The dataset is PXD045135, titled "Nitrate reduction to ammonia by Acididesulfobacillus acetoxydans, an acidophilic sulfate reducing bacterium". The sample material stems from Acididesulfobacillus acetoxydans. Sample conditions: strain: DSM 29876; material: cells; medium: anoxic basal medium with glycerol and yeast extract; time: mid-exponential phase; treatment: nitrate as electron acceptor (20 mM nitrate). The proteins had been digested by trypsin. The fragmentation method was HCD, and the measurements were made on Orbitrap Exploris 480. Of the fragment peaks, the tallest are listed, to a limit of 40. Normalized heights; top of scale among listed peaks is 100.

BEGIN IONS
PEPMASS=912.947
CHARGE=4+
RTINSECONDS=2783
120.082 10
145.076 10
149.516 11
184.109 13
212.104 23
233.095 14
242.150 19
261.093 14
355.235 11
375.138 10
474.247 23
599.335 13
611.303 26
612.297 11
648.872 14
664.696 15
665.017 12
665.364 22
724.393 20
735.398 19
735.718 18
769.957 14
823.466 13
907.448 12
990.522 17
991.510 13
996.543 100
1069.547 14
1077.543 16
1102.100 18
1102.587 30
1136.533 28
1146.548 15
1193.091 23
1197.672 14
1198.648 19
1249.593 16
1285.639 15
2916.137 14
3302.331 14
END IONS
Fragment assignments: 474.247: y5+, 611.303: y6+ +H, 724.393: y7+ +L, 823.466: y8+ +V, 1197.672: y11+ +FNL, 599.335: y11++, 648.872: y12++ +V, 996.543: y18++, 664.696: y18+++, 1102.100: y20++ +PN, 261.093: b2+ +ME, 375.138: b3+ +N, 233.095: a2+, 184.109: int(NP-CO), 212.104: int(NP), 242.150: int(QI), 120.082: F immonium
Best candidate: MENANEKNTNGENPNPDLEQIVFNLVLHGGNAR
Estimated confidence: 0.90
Cleavages seen: 10 of 32
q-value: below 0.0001
Neutral mass: 3647.759 Da